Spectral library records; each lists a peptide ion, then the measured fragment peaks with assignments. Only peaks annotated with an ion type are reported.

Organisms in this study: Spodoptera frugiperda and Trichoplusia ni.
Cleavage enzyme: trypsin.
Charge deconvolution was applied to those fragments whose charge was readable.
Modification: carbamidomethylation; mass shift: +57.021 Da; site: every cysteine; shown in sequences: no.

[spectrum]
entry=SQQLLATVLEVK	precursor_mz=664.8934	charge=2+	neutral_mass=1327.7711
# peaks
129.1025, 335 = y1-H2O
130.0865, 222 = y1-NH3
147.1129, 372 = y1
173.1287, 171 = int. TV-CO
183.1132, 65 = int. TV-H2O
198.0872, 81 = b2-H2O
199.0715, 179 = b2-NH3
201.1234, 252 = int. TV
214.1551, 165 = int. QL-CO
215.1394, 88 = int. LE-CO
216.0980, 1000 = b2
229.1176, 117 = int. EV
242.1501, 191 = int. QL
243.1326, 146 = int. LE
246.1813, 333 = y2
254.1488, 177 = int. ATV-H2O
272.1631, 67 = int. ATV
327.1305, 221 = b3-NH3
342.2026, 159 = int. VLE
344.1563, 589 = b3
355.2332, 78 = int. QLL
357.2136, 186 = y3-H2O
375.2243, 160 = y3
385.2454, 134 = int. LATV
443.2502, 81 = int. TVLE
457.2410, 188 = b4
488.3078, 285 = y4
587.3779, 115 = y5
688.4257, 253 = y6
759.4622, 538 = y7
872.5452, 481 = y8
985.6317, 246 = y9
1095.6785, 101 = y10-H2O
1096.6667, 89 = y10-NH3
1113.6943, 170 = y10
Reliability: high, 99%

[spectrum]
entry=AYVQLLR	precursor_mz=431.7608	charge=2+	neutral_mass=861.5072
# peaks
112.0871, 20 = immonium R-NH3
136.0756, 1000 = immonium Y
158.0923, 57 = y1-NH3
175.1189, 354 = y1
199.1804, 45 = int. LL-CO
207.1127, 844 = a2
214.1547, 18 = int. QL-CO
227.1751, 27 = int. LL
228.1340, 138 = int. VQ
235.1075, 295 = b2
242.1496, 25 = int. QL
271.1761, 80 = y2-NH3
288.2026, 88 = y2
334.1760, 15 = b3
341.2181, 98 = int. VQL
355.2332, 17 = int. QLL
384.2603, 50 = y3-NH3
401.2866, 216 = y3
511.3350, 88 = y4-H2O
512.3195, 120 = y4-NH3
529.3453, 500 = y4
611.3878, 21 = y5-NH3
628.4131, 754 = y5
791.4769, 61 = y6
Reliability: high, 99%

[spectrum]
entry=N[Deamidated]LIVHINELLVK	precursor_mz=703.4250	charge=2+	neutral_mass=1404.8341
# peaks
110.0715, 551 = immonium H
129.1023, 519 = y1-H2O
130.0864, 485 = y1-NH3
147.1128, 801 = y1
201.1233, 625 = a2
229.1182, 859 = b2
246.1807, 290 = y2
342.2026, 454 = b3
350.2177, 146 = int. IVH
357.1764, 119 = int. INE
470.2592, 104 = int. INEL
494.2349, 102 = int. HINE
578.3277, 224 = b5
691.4106, 159 = b6
715.4323, 218 = y6
828.5220, 286 = y7
934.4976, 393 = b8
965.5776, 1000 = y8
1047.5869, 275 = b9
1064.6451, 328 = y9
Reliability: high, 98%